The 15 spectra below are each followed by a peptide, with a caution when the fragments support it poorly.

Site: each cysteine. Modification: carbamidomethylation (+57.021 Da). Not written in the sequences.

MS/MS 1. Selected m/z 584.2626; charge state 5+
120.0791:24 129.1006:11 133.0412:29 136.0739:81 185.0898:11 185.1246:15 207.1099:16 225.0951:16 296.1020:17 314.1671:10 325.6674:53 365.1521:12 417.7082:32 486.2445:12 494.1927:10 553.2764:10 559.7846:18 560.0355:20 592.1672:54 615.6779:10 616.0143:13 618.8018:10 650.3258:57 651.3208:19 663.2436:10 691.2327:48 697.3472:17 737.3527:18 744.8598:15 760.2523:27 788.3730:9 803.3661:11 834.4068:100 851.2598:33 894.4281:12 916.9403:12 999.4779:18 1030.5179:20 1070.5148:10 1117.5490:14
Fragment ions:
- 834.4068: y8
- 136.0739: imm. Y
- 650.3258: y6
- 592.1672: b5
- 325.6674: y6++
- 691.2327: b6
- 851.2598: b7
- 417.7082: y8++
- 133.0412: imm. C(cam)
- 1030.5179: y10
- 651.3208: y6 iso1
- 737.3527: y7
- 225.0951: b2
- 744.8598: y14++
- 1117.5490: y11
- 916.9403: y18++
- 365.1521: b4-H3PO4
- 185.0898: SP internal
- 553.2764: y5
- 663.2436: a6
- 494.1927: b5-H3PO4
- 618.8018: y12-H2O++
- 788.3730: y15++
Peptide: HSS[Phospho]AEVCYAGSLSPHHSPVPSPGHSPR, 0.90; else HS[Phospho]SAEVCYAGSLSPHHSPVPSPGHSPR, 0.10
Mods: phosphorylation on S3
Molecular formula: C121H182N39O42PS
Theoretical neutral mass: 2916.2763 Da
Protein match: Nuclear factor of activated T-cells, cytoplasmic 3 (NFATC3, Q12968)
Protein's organism: Homo sapiens

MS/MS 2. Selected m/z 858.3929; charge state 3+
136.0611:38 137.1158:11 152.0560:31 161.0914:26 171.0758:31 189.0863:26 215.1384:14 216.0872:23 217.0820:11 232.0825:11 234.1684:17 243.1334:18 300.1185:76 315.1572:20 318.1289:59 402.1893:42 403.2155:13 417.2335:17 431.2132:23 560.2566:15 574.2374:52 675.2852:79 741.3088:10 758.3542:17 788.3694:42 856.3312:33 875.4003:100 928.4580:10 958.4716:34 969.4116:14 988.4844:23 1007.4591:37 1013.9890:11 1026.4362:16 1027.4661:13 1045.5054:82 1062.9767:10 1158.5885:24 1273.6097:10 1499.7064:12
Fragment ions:
- 875.4003: y8
- 1045.5054: y10
- 675.2852: y6
- 300.1185: b3-H2O
- 318.1289: b3
- 574.2374: y5
- 402.1893: y3
- 788.3694: y7
- 1007.4591: y18++
- 958.4716: y18-H3PO4++
- 171.0758: b2-H2O
- 189.0863: b2
- 161.0914: a2
- 1158.5885: y11
- 431.2132: b4
- 988.4844: y9
- 315.1572: y2
- 243.1334: EI internal
- 234.1684: PK[Label:13C(6)15N(2)] internal
- 560.2566: b5
- 215.1384: LT internal
- 403.2155: a4
- 1499.7064: y14
- 217.0820: SE internal
- 137.1158: y1-H2O
- 1062.9767: y19-H2O++
- 1273.6097: y12
- 741.3088: PK[Label:13C(6)15N(2)]NS[Phospho]PE internal
Peptide: TSEIEPK[Label:13C(6)15N(2)]NS[Phospho]PEDLGLSLTGDSCK[Label:13C(6)15N(2)], 0.99
Mods: a heavy SILAC label on K7, phosphorylation on S9 and a heavy SILAC label on K23
Molecular formula: C90[13C]12H170N23[15N]4O45PS
Theoretical neutral mass: 2572.1586 Da
Protein match: TP53-binding protein 1 (TP53BP1, Q12888)
Protein's organism: Homo sapiens

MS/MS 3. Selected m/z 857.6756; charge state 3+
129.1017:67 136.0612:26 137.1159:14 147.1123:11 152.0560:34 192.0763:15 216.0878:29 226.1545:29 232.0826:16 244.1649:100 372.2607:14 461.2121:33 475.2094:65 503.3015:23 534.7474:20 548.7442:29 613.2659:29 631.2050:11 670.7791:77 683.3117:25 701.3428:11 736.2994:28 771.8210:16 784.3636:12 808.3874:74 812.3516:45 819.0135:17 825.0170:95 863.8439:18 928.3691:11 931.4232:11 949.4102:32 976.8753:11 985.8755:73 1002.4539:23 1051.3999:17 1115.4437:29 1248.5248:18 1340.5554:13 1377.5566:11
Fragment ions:
- 244.1649: y2
- 825.0170: parent-H3PO4+++
- 670.7791: b12++
- 985.8755: b18-H3PO4++
- 129.1017: y1-H2O
- 475.2094: b9++
- 812.3516: b8
- 949.4102: b9
- 613.2659: b11++
- 226.1545: y2-H2O
- 548.7442: b10++
- 1115.4437: b20-H3PO4++
- 736.2994: b13++
- 683.3117: b7
- 1002.4539: y9-H3PO4
- 503.3015: y4
- 1248.5248: y11-H3PO4
- 863.8439: b16-H3PO4++
- 1051.3999: b19-H3PO4++
- 771.8210: b14++
- 372.2607: y3
- 1340.5554: b12
- 784.3636: a8
- 147.1123: y1
- 928.3691: b17-H3PO4++
- 1377.5566: y12-H3PO4
Peptide: GREGPGEEHFEDMAS[Phospho]DEDMKPK, 0.99
Mods: phosphorylation on S15
Molecular formula: C102H156N29O43PS2
Theoretical neutral mass: 2570.0091 Da
Protein match: AT-rich interactive domain-containing protein 3A (ARID3A, Q99856)
Protein's organism: Homo sapiens

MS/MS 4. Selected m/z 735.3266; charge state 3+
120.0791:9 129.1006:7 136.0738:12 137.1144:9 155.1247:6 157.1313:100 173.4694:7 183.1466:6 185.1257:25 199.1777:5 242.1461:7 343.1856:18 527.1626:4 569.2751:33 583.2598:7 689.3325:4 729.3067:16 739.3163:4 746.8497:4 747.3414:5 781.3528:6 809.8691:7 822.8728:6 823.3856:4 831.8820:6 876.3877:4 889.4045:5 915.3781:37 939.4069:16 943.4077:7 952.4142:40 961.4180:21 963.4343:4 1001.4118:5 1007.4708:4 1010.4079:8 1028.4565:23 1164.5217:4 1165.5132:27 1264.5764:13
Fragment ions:
- 157.1313: a2
- 915.3781: y7
- 569.2751: y5
- 1165.5132: y9
- 185.1257: b2
- 1028.4565: y8
- 961.4180: y17-H3PO4++
- 343.1856: y3
- 729.3067: y6
- 1264.5764: y10
- 137.1144: y1-H2O
- 1010.4079: y17++
- 242.1461: b3
- 583.2598: y9++
- 781.3528: y13-H3PO4++
- 155.1247: y1
- 831.8820: y14-H3PO4++
- 889.4045: y15-H3PO4++
- 747.3414: y12++ iso1
- 1001.4118: y17-H2O++
- 746.8497: y12++
- 689.3325: y11++
Peptide: AIGSDTS[Phospho]DIVHIWCPEGMK[Label:13C(6)15N(2)], 0.90; else AIGSDT[Phospho]SDIVHIWCPEGMK[Label:13C(6)15N(2)], 0.10
Mods: phosphorylation on S7 and a heavy SILAC label on K19
Molecular formula: C85[13C]6H143N22[15N]2O33PS2
Theoretical neutral mass: 2202.9570 Da
Protein match: Centromere protein U (CENPU, Q71F23)
Protein's organism: Homo sapiens

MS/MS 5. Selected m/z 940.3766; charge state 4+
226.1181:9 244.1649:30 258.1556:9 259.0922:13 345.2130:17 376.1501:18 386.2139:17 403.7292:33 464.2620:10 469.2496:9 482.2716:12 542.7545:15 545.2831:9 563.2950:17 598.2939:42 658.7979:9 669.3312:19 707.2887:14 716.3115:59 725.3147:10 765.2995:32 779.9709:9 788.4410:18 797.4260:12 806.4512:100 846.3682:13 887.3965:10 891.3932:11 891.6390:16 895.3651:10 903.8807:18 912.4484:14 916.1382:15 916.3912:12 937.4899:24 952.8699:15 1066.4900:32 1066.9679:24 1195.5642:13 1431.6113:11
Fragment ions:
- 806.4512: y7
- 716.3115: b13-H3PO4++
- 598.2939: b5
- 403.7292: y7++
- 1066.4900: b10-H2O
- 765.2995: b13++
- 244.1649: y2
- 937.4899: y8
- 669.3312: b6
- 903.8807: b16-H3PO4++
- 376.1501: YDP internal
- 788.4410: y7-H2O
- 345.2130: y3
- 386.2139: b3
- 563.2950: PQVHT internal
- 952.8699: b16++
- 542.7545: b10++
- 912.4484: b8
- 846.3682: b15-H3PO4++
- 259.0922: EE internal
- 797.4260: b7
- 482.2716: y4
- 1431.6113: b13-H3PO4
- 464.2620: y4-H2O
- 469.2496: y8++
- 258.1556: b2
- 226.1181: QP internal
- 658.7979: b12-H3PO4++
Peptide: TRQPDAKDGDS[Phospho]YDPYDFS[Phospho]DTEEEMPQVHTPK, 0.65; else TRQPDAKDGDS[Phospho]YDPYDFSDT[Phospho]EEEMPQVHTPK, 0.35
Protein match: DNA replication licensing factor MCM3 (MCM3, P25205)
Protein's organism: Homo sapiens

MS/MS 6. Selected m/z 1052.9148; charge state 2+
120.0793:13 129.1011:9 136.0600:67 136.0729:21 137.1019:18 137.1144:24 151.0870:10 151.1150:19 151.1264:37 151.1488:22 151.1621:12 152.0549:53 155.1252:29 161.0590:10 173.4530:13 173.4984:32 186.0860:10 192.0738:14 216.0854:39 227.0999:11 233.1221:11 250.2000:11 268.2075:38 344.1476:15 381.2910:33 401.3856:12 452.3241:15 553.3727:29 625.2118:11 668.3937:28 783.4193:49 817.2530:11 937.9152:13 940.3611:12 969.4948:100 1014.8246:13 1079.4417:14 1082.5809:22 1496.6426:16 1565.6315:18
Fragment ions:
- 969.4948: y8
- 783.4193: y7
- 268.2075: y2
- 381.2910: y3
- 155.1252: y1
- 553.3727: y5
- 668.3937: y6
- 137.1144: y1-H2O
- 1082.5809: y9
- 452.3241: y4
- 344.1476: b4
- 250.2000: y2-H2O
Peptide: GTGQS[Phospho]DDS[Phospho]DIWDDTALIK[Label:13C(6)15N(2)], 0.95
Mods: phosphorylation on S5, phosphorylation on S8 and a heavy SILAC label on K18
Molecular formula: C75[13C]6H127N19[15N]2O40P2
Theoretical neutral mass: 2103.8166 Da
Protein match: Survival motor neuron protein (SMN1, Q16637)
Protein's organism: Homo sapiens

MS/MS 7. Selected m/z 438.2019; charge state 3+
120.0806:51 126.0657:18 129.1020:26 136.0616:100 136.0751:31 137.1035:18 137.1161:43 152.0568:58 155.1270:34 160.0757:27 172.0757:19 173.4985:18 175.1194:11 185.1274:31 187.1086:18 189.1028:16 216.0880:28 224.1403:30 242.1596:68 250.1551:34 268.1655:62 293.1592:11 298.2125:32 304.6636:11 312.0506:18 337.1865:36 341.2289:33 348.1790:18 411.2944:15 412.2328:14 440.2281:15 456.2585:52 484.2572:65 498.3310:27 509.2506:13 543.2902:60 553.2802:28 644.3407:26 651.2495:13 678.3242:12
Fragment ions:
- 242.1596: y2
- 484.2572: b4-H3PO4
- 268.1655: b2
- 543.2902: y5
- 456.2585: y4
- 120.0806: imm. F
- 137.1161: y1-H2O
- 337.1865: b3-H3PO4
- 155.1270: y1
- 250.1551: b2-H2O
- 341.2289: y3
- 644.3407: y6
- 187.1086: VS internal
- 651.2495: b5-H2O
Peptide: R[Label:13C(6)15N(4)]TS[Phospho]FSTSDVSK[Label:13C(6)15N(2)], 0.85; else R[Label:13C(6)15N(4)]TSFS[Phospho]TSDVSK[Label:13C(6)15N(2)], 0.05; else R[Label:13C(6)15N(4)]T[Phospho]SFSTSDVSK[Label:13C(6)15N(2)], 0.05
Mods: a heavy SILAC label on R1, phosphorylation on S3 and a heavy SILAC label on K11
Molecular formula: C38[13C]12H84N9[15N]6O23P
Theoretical neutral mass: 1311.5827 Da
Protein match: Unconventional myosin-IXb (MYO9B, Q13459)
Protein's organism: Homo sapiens

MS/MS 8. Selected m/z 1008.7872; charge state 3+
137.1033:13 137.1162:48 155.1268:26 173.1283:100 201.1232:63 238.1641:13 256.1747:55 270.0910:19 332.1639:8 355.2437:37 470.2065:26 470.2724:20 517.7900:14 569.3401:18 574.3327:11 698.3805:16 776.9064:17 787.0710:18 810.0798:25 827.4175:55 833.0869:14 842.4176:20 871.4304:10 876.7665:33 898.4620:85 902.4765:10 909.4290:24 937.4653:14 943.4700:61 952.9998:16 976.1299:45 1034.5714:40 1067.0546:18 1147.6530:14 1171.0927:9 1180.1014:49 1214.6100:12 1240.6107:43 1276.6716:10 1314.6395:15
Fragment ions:
- 173.1283: a2
- 898.4620: y8
- 201.1232: b2
- 256.1747: y2
- 827.4175: y7
- 1180.1014: y20++
- 137.1162: y1-H2O
- 976.1299: parent-H3PO4+++
- 1034.5714: y9
- 355.2437: y3
- 155.1268: y1
- 470.2724: y4
- 1067.0546: y18++
- 569.3401: y5
- 776.9064: y13++
- 698.3805: y6
- 952.9998: y16++
- 517.7900: y9++
- 1147.6530: y10
- 238.1641: y2-H2O
- 1214.6100: y21-H3PO4++
- 574.3327: y10++
- 902.4765: y15++
- 1171.0927: y20-H2O++
- 332.1639: b3
Peptide: SLMS[Phospho]S[Phospho]PEDLTK[Label:13C(6)15N(2)]DFEELK[Label:13C(6)15N(2)]AEEVDVTK[Label:13C(6)15N(2)], 0.98
Mods: phosphorylation on S4, phosphorylation on S5, a heavy SILAC label on K11, a heavy SILAC label on K17 and a heavy SILAC label on K25
Molecular formula: C104[13C]18H200N22[15N]6O53P2S
Theoretical neutral mass: 3023.3437 Da
Protein match: Microtubule-associated protein 1B (MAP1B, P46821)
Protein's organism: Homo sapiens

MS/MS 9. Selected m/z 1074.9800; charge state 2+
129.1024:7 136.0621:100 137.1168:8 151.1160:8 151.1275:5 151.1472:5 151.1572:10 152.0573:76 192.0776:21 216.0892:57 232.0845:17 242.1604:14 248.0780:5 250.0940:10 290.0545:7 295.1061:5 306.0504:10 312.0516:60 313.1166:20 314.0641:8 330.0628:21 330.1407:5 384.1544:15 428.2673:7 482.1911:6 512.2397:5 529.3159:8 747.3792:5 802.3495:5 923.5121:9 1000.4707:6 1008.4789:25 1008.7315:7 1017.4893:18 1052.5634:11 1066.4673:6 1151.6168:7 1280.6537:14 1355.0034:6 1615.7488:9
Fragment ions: nothing assigned
Peptide: no peptide assigned

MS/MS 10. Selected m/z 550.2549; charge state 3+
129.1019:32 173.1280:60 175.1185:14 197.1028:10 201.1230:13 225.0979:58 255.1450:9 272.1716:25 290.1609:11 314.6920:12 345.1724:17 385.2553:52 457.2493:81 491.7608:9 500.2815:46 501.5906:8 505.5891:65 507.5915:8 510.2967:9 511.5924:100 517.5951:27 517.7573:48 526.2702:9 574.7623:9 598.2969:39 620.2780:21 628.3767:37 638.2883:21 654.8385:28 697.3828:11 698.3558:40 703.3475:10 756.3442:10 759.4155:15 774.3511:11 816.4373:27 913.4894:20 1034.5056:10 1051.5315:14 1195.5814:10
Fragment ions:
- 457.2493: y8++
- 173.1280: SL-CO internal
- 225.0979: b2
- 385.2553: y3
- 500.2815: y4
- 628.3767: y5
- 816.4373: y7
- 517.5951: parent-H3PO4+++
- 272.1716: y2
- 638.2883: b7-H3PO4
- 913.4894: y8
- 345.1724: SLSG internal
- 759.4155: y6
- 175.1185: y1
- 201.1230: SL internal
- 314.6920: y5++
- 756.3442: y14++
- 197.1028: a2
- 491.7608: y9-H3PO4++
- 255.1450: y2-NH3
Peptide: HSLSGSS[Phospho]PGMKDIPR, 0.80; else HSLS[Phospho]GSSPGMKDIPR, 0.10; else HSLSGS[Phospho]SPGMKDIPR, 0.10
Protein match: Serine/arginine repetitive matrix protein 2 (SRRM2, Q9UQ35)
Protein's organism: Homo sapiens

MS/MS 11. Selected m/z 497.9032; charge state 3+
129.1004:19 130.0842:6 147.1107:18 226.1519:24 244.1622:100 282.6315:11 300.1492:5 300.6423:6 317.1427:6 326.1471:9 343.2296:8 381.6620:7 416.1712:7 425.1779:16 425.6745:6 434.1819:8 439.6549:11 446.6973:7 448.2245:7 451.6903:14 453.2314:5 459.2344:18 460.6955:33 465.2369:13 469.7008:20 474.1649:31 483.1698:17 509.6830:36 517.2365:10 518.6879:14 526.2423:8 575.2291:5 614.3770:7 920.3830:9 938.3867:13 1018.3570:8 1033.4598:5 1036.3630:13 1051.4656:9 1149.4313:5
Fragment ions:
- 244.1622: y2
- 509.6830: b9-H2O++
- 474.1649: b8-H2O++
- 226.1519: y2-H2O
- 469.7008: b9-H3PO4++
- 129.1004: y1-H2O
- 147.1107: y1
- 483.1698: b8++
- 518.6879: b9++
- 1036.3630: b9
- 465.2369: parent-H3PO4+++
- 938.3867: b9-H3PO4
- 282.6315: b5-H3PO4++
- 439.6549: b7++
- 1051.4656: b10-H3PO4
- 326.1471: b6-H3PO4++
- 343.2296: y3
- 1018.3570: b9-H2O
- 434.1819: b8-H3PO4++
- 526.2423: b10-H3PO4++
- 614.3770: y6
- 130.0842: y1-NH3
- 575.2291: b10++
Peptide: HRNSS[Phospho]SESAIVPK, 0.50; else HRNS[Phospho]SSESAIVPK, 0.40; else HRNSSS[Phospho]ESAIVPK, 0.10
Protein match: Intermembrane lipid transfer protein VPS13D (VPS13D, Q5THJ4)
Protein's organism: Homo sapiens

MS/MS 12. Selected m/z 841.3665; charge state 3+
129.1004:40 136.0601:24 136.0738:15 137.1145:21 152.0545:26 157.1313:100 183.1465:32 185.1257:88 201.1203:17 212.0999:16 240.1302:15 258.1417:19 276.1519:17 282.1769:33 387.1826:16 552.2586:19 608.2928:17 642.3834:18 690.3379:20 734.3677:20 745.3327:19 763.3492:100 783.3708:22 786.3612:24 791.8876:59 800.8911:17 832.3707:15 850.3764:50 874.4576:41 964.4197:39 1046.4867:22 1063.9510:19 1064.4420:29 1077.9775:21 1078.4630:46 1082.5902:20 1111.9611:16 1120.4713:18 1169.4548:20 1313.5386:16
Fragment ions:
- 763.3492: y6
- 157.1313: a2
- 185.1257: b2
- 850.3764: y7
- 1078.4630: y9
- 874.4576: b8-H3PO4
- 129.1004: y1-H2O
- 964.4197: y8
- 1064.4420: y18-H3PO4++ iso1
- 1169.4548: y19++
- 258.1417: y2-H2O
- 745.3327: y6-H2O
- 552.2586: y4
- 1063.9510: y18-H3PO4++
- 642.3834: b6
- 1120.4713: y19-H3PO4++
- 276.1519: y2
- 608.2928: b11-H3PO4++
- 201.1203: LS internal
- 212.0999: PN internal
- 387.1826: y3-H2O
- 136.0738: imm. Y
- 832.3707: y7-H2O
Peptide: LALSTRYS[Phospho]PDEMNNSPNFEEK, 0.95
Mods: phosphorylation on S8
Molecular formula: C104H161N28O41PS
Theoretical neutral mass: 2521.0832 Da
Protein match: Genetic suppressor element 1 (GSE1, Q14687)
Protein's organism: Homo sapiens

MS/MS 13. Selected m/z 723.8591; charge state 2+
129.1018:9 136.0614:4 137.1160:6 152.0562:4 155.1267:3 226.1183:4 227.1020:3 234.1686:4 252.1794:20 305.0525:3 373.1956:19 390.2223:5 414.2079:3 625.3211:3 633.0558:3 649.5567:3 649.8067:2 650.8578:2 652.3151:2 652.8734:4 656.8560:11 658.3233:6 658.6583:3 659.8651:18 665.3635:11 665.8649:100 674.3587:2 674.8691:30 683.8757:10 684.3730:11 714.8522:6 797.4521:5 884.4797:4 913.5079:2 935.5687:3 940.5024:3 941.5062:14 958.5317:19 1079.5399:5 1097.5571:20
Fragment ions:
- 674.8691: parent-H3PO4++
- 252.1794: y2
- 1097.5571: b10-H3PO4
- 941.5062: b8
- 665.3635: y7-H3PO4
- 684.3730: b5
- 714.8522: parent-H2O++
- 137.1160: y1-H2O
- 797.4521: b6
- 390.2223: b6-H2O++
- 234.1686: y2-H2O
- 884.4797: b7
- 155.1267: y1
- 913.5079: a8
Peptide: R[Label:13C(6)15N(4)]FIQELSGSS[Phospho]PK[Label:13C(6)15N(2)], 0.85; else R[Label:13C(6)15N(4)]FIQELSGS[Phospho]SPK[Label:13C(6)15N(2)], 0.10
Mods: a heavy SILAC label on R1, phosphorylation on S10 and a heavy SILAC label on K12
Molecular formula: C47[13C]12H98N11[15N]6O22P
Theoretical neutral mass: 1445.7035 Da
Protein match: Transcription factor AP-4 (TFAP4, Q01664)
Protein's organism: Homo sapiens

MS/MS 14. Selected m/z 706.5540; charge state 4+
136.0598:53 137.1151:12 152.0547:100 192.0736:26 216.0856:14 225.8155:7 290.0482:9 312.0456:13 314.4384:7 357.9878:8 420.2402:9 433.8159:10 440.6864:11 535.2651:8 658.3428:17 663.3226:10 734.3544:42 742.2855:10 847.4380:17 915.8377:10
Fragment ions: nothing assigned
Peptide: no reliable match

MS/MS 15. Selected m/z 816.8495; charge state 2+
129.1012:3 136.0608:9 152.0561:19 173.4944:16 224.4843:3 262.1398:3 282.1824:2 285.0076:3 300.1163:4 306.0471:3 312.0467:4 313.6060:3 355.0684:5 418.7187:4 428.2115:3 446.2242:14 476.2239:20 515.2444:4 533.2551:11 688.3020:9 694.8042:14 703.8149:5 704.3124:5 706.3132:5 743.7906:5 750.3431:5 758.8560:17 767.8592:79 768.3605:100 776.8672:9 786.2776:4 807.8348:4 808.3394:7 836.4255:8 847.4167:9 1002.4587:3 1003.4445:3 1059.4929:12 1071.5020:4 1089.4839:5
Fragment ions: nothing assigned
Peptide: none found

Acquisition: Sample origin: Homo sapiens. The spectra were recorded on Orbitrap Fusion.